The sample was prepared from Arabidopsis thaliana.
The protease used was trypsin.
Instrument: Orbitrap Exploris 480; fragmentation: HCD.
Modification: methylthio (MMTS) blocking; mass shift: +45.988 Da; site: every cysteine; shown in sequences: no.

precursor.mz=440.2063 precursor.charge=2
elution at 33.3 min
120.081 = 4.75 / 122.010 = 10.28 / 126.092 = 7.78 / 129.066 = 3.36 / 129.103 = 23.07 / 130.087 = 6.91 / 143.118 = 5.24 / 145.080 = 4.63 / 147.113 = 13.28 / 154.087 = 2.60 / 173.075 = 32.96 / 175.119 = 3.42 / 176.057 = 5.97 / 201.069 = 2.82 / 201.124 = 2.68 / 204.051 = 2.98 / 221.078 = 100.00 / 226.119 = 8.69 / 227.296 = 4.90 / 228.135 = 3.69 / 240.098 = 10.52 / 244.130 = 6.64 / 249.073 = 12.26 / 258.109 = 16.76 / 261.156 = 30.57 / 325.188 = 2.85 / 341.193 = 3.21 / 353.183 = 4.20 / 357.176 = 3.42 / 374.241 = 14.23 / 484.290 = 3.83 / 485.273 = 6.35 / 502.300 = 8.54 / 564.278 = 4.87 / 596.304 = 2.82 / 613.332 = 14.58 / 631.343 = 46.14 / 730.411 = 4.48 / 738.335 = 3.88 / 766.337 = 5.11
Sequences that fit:
1. CVEQINK: 99%
PTMs: only the fixed ones
Bond coverage: 6 of 6
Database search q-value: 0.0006
Measured neutral mass: 878.398 Da
Residues the ladder does not order: none
Peak assignments: 221.078: a(2)+, 631.343: y(5)+, 261.156: y(2)+, 129.103: y(1)-H2O+, 258.109: int(EQ), 613.332: y(5)-H2O+, 374.241: y(3)+, 147.113: y(1)+, 249.073: b(2)+, 240.098: int(EQ-H2O), 122.010: a(1)+, 502.300: y(4)+, 130.087: y(1)-NH3+, 244.130: y(2)-NH3+, 485.273: y(4)-NH3+, 730.411: y(6)+, 484.290: y(4)-H2O+, 228.135: int(IN), 357.176: int(VEQ)